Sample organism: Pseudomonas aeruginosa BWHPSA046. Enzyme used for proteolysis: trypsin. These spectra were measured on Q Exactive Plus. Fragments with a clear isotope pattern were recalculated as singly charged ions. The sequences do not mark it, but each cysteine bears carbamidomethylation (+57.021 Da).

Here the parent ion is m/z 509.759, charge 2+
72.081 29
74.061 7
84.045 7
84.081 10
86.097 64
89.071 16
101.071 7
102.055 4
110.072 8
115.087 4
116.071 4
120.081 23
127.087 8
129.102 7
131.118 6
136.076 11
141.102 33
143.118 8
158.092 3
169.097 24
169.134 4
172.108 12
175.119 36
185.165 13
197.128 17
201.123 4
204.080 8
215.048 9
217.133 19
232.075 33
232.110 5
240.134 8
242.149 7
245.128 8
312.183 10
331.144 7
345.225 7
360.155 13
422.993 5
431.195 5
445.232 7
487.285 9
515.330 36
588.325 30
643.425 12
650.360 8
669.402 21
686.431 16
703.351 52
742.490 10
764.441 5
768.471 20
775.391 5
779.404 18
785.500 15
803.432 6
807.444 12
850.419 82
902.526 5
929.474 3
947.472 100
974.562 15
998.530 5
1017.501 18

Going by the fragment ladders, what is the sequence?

The 2+ precursor ion, m/z 509.759, has neutral mass 1017.503 Da.

Reading the y ions from the C-terminus, with water plus a proton (19.018) as the start:
y1 175.119: +156.101 = R
y(n) 588.325: +413.206 = a gap (residues unknown)
y(n) 703.351: +115.026 = D
y(n) 850.419: +147.068 = F
y(n) 947.472: +97.053 = P
MH+ minus the last y ion: 71.04 = A

From a start of one proton (1.007), the b ions read from the N-terminal end:
b2 169.097: +168.090 = a gap consistent with A + P
b4 431.195: +262.098 = a gap consistent with D + F, or M + M

Result: APFD(413.206 Da)R, incomplete where a mass is shown.

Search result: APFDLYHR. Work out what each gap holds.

413.206 Da is LYH, whose residues add up to 413.206.
The whole peptide comes to 1017.503 Da, against 1017.503 measured.

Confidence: 99%
Peak identities: 947.472 -> y7; 850.419 -> y6; 86.097 -> imm L/I; 703.351 -> y5; 175.119 -> y1; 141.102 -> a2; 588.325 -> y4; 169.097 -> b2; 120.081 -> imm F; 217.133 -> int(PF-CO); 360.155 -> int(PFD); 136.076 -> imm Y; 110.072 -> imm H; 245.128 -> int(PF); 431.195 -> b4; 158.092 -> y1-NH3